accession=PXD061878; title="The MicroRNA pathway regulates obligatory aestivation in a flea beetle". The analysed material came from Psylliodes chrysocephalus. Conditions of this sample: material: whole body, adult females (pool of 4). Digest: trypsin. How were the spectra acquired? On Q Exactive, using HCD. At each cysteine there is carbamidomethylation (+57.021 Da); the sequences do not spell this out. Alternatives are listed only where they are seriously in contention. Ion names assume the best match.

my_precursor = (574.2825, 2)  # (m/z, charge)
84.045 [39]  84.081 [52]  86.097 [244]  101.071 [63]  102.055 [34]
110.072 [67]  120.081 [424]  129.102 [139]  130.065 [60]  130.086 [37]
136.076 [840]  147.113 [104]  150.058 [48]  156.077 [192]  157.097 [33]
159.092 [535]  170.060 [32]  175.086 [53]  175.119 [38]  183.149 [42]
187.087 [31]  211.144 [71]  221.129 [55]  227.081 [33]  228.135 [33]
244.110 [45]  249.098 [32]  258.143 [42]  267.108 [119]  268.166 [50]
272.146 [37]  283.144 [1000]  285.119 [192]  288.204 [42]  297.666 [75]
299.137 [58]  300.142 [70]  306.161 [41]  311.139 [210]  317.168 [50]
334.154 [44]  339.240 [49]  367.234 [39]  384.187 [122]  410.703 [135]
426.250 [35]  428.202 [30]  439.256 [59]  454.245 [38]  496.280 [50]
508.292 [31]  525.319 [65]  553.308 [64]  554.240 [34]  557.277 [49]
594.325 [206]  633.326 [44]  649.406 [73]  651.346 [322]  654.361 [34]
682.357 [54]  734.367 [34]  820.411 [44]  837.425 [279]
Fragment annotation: 84.045 is imm(E-H2O) | 86.097 is imm(L/I) | 102.055 is imm(E) | 110.072 is imm(H) | 120.081 is imm(F) | 136.076 is imm(Y) | 156.077 is y1 | 159.092 is imm(W) | 183.149 is int. PL-CO | 211.144 is int. PL | 244.110 is int. WG | 267.108 is y2-H2O | 268.166 is int. GPL | 283.144 is a2 | 285.119 is y2 | 297.666 is y5 2+ | 306.161 is int. FW-CO | 311.139 is b2 | 317.168 is y6-H2O 2+ | 334.154 is int. FW | 367.234 is int. GPLV | 384.187 is y3 | 439.256 is int. PLVE | 454.245 is int. WGPL | 554.240 is b4 | 594.325 is y5 | 651.346 is y6 | 837.425 is y7
Proposed sequence: YFWGPLVEH (very strong)
PTMs: none
Formula: C58H74N12O13
Monoisotopic mass: 1146.5498 Da
Intensity explained: 74%
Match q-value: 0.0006
Protein match: EF-hand domain-containing protein (PSYICH_LOCUS9286, A0A9P0CZZ4)
Organism: Psylliodes chrysocephalus
Neutral mass: 1146.550 Da